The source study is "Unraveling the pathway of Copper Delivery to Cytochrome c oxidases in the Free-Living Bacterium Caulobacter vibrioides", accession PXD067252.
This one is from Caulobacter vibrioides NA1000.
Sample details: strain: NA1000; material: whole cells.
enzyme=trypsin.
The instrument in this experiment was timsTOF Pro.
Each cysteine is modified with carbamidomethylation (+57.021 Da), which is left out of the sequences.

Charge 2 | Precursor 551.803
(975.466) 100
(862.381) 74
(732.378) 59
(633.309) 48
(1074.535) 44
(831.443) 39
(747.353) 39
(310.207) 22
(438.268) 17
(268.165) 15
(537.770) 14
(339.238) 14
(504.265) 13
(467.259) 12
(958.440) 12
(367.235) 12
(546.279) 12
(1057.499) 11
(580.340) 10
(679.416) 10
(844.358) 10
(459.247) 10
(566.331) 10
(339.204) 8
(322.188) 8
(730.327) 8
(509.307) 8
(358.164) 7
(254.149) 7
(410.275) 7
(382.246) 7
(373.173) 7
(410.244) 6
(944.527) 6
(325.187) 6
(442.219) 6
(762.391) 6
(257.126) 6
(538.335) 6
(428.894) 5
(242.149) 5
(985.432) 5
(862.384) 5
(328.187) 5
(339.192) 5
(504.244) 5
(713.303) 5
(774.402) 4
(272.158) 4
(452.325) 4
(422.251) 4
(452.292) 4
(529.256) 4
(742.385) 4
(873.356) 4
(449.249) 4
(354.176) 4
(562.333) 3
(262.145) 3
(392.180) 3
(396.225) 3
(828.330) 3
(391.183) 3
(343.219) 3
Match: GTIVVELEDK (prob. 99%)
Explained intensity: 24%; Backbone bonds with an ion: 7 of 9; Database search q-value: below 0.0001; From protein: peptidylprolyl isomerase (CCNA_01030, A0A0H3C5B3); Organism: Caulobacter vibrioides; Stretches of unproven order: G1-T2, D9-K10
What each peak is:
262.145,y2+
391.183,y3+
504.265,y4+
633.309,y5+
732.378,y6+
831.443,y7+
944.527,y8+
272.158,b3+
373.173,y3-H2O+
254.149,b3-H2O+
452.292,b5-H2O+
328.187,internal VVE
Further peaks fit a co-eluting peptide: IGAAGPIVIDNSSHFR, charge 3, m/z 551.96; its peaks: b3+ 242.149, y2+ 322.188, y3+ 459.247, b6+ 467.259, y4+ 546.279, b7+ 580.340, b8+ 679.416, y6+ 747.353, y7+ 862.381, y8+ 975.466, y9+ 1074.535